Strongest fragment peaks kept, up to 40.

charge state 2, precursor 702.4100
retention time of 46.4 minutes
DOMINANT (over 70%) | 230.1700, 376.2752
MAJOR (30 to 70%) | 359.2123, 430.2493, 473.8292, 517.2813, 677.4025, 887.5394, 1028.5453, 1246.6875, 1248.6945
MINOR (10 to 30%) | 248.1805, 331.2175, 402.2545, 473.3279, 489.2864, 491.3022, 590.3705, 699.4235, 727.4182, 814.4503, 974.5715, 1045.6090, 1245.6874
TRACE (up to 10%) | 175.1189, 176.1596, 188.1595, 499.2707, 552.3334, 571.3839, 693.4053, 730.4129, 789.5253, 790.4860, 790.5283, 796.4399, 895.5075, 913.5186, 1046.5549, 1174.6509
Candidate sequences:
  (tmt)-EASPISVDK(tmt), probability 0.99
Modifications: a TMT 6/10/11-plex tag on the N-terminus and a TMT 6/10/11-plex tag on K9 | Molecular formula: C56[13C]8H108N12[15N]2O20 | Calculated mass: 1402.8073 Da | Precursor mass error: -1.3 ppm | Explained intensity: 75% | Bond coverage: 8 of 8 | Stretches of unproven order: none
Fragment ions:
- whole tag, 230.1700
- y1, 376.2752
- b3, 517.2813
- b1, 359.2123
- y6, 887.5394
- b2, 430.2493
- y4, 677.4025
- b8, 1028.5453
- y2, 491.3022
- a1, 331.2175
- b5, 727.4182
- b6, 814.4503
- a3, 489.2864
- y8, 1045.6090
- y7, 974.5715
- a2, 402.2545
- y3, 590.3705
- a5, 699.4235
- precursor-H2O²⁺, 693.4053
- b3-H2O, 499.2707
- b7, 913.5186
- b6-H2O, 796.4399
- b7-H2O, 895.5075
- y5, 790.4860

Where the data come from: Source organism: Drosophila melanogaster. Sample conditions: run type: fraction series; strain: w1118; material: thorax (skeletal muscle), male; mixed conditions: age 1 week and 8 weeks; fraction: 9. The protease here was trypsin. Setup: Orbitrap Fusion, HCD.